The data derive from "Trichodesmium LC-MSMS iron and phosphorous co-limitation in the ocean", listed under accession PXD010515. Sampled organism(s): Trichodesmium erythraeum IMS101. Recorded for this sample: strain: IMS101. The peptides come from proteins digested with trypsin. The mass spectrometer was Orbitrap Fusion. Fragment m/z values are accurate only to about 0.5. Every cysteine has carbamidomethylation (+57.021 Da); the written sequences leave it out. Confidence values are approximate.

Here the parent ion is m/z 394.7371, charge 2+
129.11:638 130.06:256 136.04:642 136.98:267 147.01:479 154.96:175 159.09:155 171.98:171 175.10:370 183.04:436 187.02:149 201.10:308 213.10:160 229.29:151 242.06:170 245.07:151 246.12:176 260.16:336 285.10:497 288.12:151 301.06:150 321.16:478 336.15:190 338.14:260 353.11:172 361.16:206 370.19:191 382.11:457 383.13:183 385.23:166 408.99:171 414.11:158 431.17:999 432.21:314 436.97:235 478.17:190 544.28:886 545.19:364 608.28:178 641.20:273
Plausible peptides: {"FPLGNIK": "99%"}
Monoisotopic mass: 787.4592 Da; Neutral mass: 787.460 Da
Ion assignments: 129.11 -> y1-H2O, 147.01 -> y1, 242.06 -> y2-H2O, 245.07 -> b2, 260.16 -> y2, 321.16 -> y6^2+, 431.17 -> y4, 432.21 -> y4 iso1, 544.28 -> y5, 545.19 -> y5 iso1, 641.20 -> y6